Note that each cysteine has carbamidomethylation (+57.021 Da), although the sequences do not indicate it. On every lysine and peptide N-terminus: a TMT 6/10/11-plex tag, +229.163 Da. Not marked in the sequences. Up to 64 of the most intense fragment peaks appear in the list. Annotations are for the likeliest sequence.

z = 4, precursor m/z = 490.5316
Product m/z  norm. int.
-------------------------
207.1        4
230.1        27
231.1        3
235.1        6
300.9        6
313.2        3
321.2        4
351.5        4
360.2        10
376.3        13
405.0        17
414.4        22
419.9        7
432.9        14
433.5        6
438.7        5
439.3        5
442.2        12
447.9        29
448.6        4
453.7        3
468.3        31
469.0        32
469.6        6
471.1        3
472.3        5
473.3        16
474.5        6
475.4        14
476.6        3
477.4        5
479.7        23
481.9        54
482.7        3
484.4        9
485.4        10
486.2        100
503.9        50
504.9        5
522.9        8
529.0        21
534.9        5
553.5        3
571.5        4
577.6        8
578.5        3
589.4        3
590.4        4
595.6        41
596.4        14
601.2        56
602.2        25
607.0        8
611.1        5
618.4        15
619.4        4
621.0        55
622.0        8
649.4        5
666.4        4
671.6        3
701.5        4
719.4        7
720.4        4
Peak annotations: y1 at 376.3, y3 at 618.4, y4 at 719.4, y4 2+ at 360.2, b4 at 649.4, b5 2+ at 503.9, b7 2+ at 621.0, b7 3+ at 414.4, b10 3+ at 529.0, y2-NH3 at 473.3, parent-H2O 4+ at 486.2, y2-NH3 isotope at 474.5, y3 isotope at 619.4, y4 isotope at 720.4
Rank 1: ATSCKPHTQNK (fairly confident, 95%)
Molecular formula: C75[13C]12H146N21[15N]3O24S
Error: -0.2 ppm
Backbone bonds with an ion: 5 of 10
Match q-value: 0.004
From protein: Zinc finger MYM-type protein 4 (ZMYM4, Q5VZL5)
Position in protein: 956-966
Precursor neutral mass: 1958.097 Da
Order not shown by the fragments: A1-C4, P6-H7, Q9-N10

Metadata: Source species: Homo sapiens. The protease used was trypsin. The instrument was Orbitrap Fusion, and the fragmentation method was CID. Fragment m/z values are accurate only to about 0.5.